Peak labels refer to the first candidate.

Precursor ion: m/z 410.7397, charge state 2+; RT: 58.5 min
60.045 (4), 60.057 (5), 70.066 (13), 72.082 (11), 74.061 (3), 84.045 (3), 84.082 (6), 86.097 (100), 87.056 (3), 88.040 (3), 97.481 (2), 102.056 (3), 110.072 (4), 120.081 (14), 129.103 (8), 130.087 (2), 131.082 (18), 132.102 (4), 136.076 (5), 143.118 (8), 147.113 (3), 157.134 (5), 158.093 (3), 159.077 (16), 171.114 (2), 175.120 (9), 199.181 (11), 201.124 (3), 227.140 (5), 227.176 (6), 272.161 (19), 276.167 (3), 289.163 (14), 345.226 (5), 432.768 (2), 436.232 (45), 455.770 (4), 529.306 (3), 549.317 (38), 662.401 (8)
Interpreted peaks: a1 (60.05) | immonium L/I (86.10) | immonium F (120.08) | a2 (131.08) | y1-NH3 (158.09) | b2 (159.08) | y1 (175.12) | int. II-CO (199.18) | int. II (227.18) | b3 (272.16) | y3 (289.16) | y4 (436.23) | y5 (549.32) | y6 (662.40)
Possible sequences:
* SAIIFGGR (confidence 99%)
Monoisotopic mass: 819.4603 Da; Mass error: +5.6 ppm; Share of listed intensity explained: 72%; Bond coverage: 5 of 7; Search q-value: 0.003; Precursor neutral mass: 819.465 Da

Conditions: The sample: organism: Montipora capitata; material: skeletal matrix; treatment: non-bleached. The sample was digested using trypsin. Instrument = Q Exactive; fragmentation = HCD.